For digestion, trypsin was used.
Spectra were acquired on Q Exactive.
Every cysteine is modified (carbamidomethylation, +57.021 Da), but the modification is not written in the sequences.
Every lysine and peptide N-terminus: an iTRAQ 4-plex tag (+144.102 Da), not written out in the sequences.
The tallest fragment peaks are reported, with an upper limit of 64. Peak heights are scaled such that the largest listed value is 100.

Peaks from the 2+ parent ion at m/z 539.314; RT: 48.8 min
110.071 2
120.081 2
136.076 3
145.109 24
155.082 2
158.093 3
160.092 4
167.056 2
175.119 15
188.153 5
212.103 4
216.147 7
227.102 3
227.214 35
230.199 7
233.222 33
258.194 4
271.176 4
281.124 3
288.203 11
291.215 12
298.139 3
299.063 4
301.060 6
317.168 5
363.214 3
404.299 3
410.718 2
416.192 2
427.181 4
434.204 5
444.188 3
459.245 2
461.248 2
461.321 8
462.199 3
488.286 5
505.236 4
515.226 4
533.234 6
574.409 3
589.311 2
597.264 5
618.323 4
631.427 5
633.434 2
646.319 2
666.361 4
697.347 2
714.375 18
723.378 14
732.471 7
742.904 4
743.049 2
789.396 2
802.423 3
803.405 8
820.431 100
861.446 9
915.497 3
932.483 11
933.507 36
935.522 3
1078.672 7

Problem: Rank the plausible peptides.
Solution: LPGGSYALR
Confidence: 0.99

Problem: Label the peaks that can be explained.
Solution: 175.119 is y1+, 288.203 is y2+, 666.361 is y6+, 723.378 is y7+, 820.431 is y8+, 410.718 is y8++, 258.194 is b1+, 158.093 is y1-NH3+, 271.176 is y2-NH3+, 802.423 is y8-H2O+, 803.405 is y8-NH3+, 230.199 is a1+, 212.103 is internal PGG, 462.199 is internal PGGSY, 533.234 is internal PGGSYA, 136.076 is Y immonium, 145.109 is cleaved tag
Probable co-eluting peptide: AFPEAELR, charge 2, m/z 538.80; its peaks: 363.214 is b2+, 488.286 is y4+, 589.311 is b4+, 714.375 is y6+, 861.446 is y7+